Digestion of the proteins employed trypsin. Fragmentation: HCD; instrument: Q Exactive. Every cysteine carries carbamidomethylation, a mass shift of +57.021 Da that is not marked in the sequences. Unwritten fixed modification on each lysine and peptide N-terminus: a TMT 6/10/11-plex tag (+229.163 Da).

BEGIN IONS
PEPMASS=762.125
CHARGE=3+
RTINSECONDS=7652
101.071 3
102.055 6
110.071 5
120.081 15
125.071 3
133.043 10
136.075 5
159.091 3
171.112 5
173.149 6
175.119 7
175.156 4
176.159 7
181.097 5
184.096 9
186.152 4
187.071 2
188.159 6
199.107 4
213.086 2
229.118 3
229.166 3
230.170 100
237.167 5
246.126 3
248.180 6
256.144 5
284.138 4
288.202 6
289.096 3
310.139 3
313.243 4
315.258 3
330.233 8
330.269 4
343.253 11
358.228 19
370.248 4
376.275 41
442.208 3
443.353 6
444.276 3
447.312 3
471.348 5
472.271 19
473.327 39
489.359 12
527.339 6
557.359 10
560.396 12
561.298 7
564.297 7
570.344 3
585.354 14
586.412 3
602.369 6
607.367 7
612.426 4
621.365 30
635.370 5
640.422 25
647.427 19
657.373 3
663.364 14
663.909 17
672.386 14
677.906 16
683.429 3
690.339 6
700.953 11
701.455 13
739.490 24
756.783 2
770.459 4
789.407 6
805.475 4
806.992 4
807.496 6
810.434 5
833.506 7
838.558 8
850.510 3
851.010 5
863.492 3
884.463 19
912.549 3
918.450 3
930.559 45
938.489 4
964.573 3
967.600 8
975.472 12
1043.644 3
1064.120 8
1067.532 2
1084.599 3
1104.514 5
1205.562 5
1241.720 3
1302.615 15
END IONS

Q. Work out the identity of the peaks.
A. 376.28 -> y1, 489.36 -> y2, 560.40 -> y3, 647.43 -> y4, 833.51 -> y5, 930.56 -> y6, 1043.64 -> y7, 700.95 -> y8^2, 806.99 -> y10^2, 850.51 -> y11^2, 358.23 -> b1, 472.27 -> b2, 585.35 -> b3, 672.39 -> b4, 884.46 -> b6, 1241.72 -> b7, 621.37 -> b7^2, 677.91 -> b8^2, 471.35 -> y2-H2O, 912.55 -> y6-H2O, 330.23 -> a1, 444.28 -> a2, 557.36 -> a3, 442.21 -> internal PWSA, 570.34 -> internal PDK, 657.37 -> internal SPDK, 683.43 -> internal PDKI, 101.07 -> Q immonium, 159.09 -> W immonium, 230.17 -> whole tag, 701.46 -> y8^2 13C, 807.50 -> y10^2 13C, 851.01 -> y11^2 13C

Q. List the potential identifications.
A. QNISPDKIPWSALK
Reliability: 99%
Other contenders: n/a

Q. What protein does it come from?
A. Cytoplasmic dynein 1 heavy chain 1 (Dync1h1, Q9JHU4), residues 4229 to 4242.